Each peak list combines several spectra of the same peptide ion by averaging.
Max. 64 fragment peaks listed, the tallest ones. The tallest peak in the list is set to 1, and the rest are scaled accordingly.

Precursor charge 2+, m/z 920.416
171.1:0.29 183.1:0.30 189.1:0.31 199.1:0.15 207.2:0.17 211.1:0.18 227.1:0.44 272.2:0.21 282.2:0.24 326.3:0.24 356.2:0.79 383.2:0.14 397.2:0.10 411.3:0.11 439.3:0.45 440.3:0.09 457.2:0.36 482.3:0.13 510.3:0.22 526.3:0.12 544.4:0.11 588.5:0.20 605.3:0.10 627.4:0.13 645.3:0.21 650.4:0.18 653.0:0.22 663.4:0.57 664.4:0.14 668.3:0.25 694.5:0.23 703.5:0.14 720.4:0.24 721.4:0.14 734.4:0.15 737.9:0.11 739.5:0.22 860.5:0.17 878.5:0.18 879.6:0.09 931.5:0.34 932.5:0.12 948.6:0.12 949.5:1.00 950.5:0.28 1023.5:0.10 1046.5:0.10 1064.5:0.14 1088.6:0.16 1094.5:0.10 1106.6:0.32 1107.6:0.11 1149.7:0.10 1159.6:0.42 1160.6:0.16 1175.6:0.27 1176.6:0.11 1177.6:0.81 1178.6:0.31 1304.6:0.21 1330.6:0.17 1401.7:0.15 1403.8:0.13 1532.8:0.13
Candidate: IDPLAGEHDGTAPEETST [confident]
Molecular formula: C76H118N20O33; Matched intensity: 42%; Residues the ladder does not order: I1-P3, G6-D9, G10-T11, P13-E14, S17-T18
Fragment ions: 189.1: y2-H2O, 207.2: y2, 211.1: b2-H2O, 326.3: b3, 411.3: a4, 439.3: b4, 440.3: b4 isotope, 482.3: a5, 510.3: b5, 645.3: y6-H2O, 663.4: y6, 664.4: y6 isotope, 668.3: a7, 734.4: y7, 948.6: b9, 1088.6: b11-H2O, 1106.6: b11, 1107.6: b11 isotope, 1159.6: b12-H2O, 1160.6: b12-H2O isotope, 1177.6: b12, 1178.6: b12 isotope, 1330.6: y13, 1401.7: y14, 1403.8: b14, 1532.8: b15

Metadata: The analysed material came from Zea mays. Which fragmentation method? HCD. Low-resolution MS/MS; allow 0.5 m/z on fragment masses.